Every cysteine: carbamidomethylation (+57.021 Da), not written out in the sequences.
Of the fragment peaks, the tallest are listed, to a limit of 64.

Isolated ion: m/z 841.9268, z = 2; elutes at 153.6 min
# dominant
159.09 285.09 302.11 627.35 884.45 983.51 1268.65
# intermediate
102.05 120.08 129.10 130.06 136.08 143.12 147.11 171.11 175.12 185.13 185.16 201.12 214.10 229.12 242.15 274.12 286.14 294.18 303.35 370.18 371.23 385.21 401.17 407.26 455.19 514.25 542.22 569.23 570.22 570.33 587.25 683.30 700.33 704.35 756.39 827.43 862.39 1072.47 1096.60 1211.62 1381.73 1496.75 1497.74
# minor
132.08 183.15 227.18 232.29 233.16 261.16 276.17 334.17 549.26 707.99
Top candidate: WDLGDIVGAEGYLFK
Probability: 99%
PTMs: none; Molecular formula: C80H115N17O23; Share of listed intensity explained: 76%; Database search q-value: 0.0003; Measured neutral mass: 1681.839 Da; Order taken from the database: none
Peaks accounted for: {"102.05": "E immonium", "120.08": "F immonium", "129.10": "y1-H2O", "136.08": "Y immonium", "143.12": "internal LG-CO", "147.11": "y1", "159.09": "W immonium", "171.11": "internal LG", "201.12": "internal DL-CO", "229.12": "internal DL", "233.16": "internal LF-CO", "261.16": "internal LF", "274.12": "a2", "276.17": "y2-H2O", "286.14": "internal DLG", "294.18": "y2", "302.11": "b2", "334.17": "internal GYL", "385.21": "internal GDIV", "401.17": "internal DLGD", "407.26": "y3", "569.23": "b5-H2O", "570.33": "y4", "587.25": "b5", "627.35": "y5", "700.33": "b6", "756.39": "y6", "827.43": "y7", "884.45": "y8", "983.51": "y9", "1096.60": "y10", "1211.62": "y11", "1268.65": "y12", "1381.73": "y13", "1496.75": "y14", "1497.74": "y14 isotope"}

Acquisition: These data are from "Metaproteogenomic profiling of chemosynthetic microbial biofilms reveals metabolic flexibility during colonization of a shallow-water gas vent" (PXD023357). Conditions of this sample: organism: microbial mat metagenome (Epsilon- and Gammaproteobacteria); material: filamentous microbial biofilm; setting: shallow-water marine gas vent, about 3 m depth; extract: total protein, Laemmli buffer and urea, in-gel trypsin digest; method: label-free nanoLC-MS/MS, C18, Q Exactive HF, data-dependent acquisition. The digesting enzyme was trypsin.